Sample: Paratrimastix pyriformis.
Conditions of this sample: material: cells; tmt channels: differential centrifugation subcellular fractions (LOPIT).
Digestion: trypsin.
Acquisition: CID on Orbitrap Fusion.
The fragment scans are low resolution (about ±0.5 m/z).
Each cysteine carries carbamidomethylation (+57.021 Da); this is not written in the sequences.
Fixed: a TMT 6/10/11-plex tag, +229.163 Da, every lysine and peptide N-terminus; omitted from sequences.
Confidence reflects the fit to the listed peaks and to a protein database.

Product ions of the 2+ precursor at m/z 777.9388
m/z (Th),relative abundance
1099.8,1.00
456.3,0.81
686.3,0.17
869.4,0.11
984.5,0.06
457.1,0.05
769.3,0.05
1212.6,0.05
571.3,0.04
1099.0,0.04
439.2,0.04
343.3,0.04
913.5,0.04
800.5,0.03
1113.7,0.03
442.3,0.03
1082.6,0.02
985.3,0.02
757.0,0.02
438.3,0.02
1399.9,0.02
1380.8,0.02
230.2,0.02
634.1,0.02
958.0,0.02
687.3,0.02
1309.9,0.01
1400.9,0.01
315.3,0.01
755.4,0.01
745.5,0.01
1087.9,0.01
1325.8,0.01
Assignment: LVEDNLADPLAR (confident)
Calculated mass: 1553.8616 Da
Matched intensity: 87%
Bonds covered: 7 of 11
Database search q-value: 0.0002
Order taken from the database: E3-D4, A7-D8, P9-A11
Explained peaks:
315.3	a_1
343.3	b_1
438.3	y_4-H2O
439.2	y_4-NH3
442.3	b_2
456.3	y_4
457.1	y_4 iso1
686.3	b_4
687.3	b_4 iso1
800.5	b_5
869.4	y_8
913.5	b_6
1082.6	b_8-NH3
1099.8	b_8
1113.7	y_10
1212.6	y_11
1380.8	b_11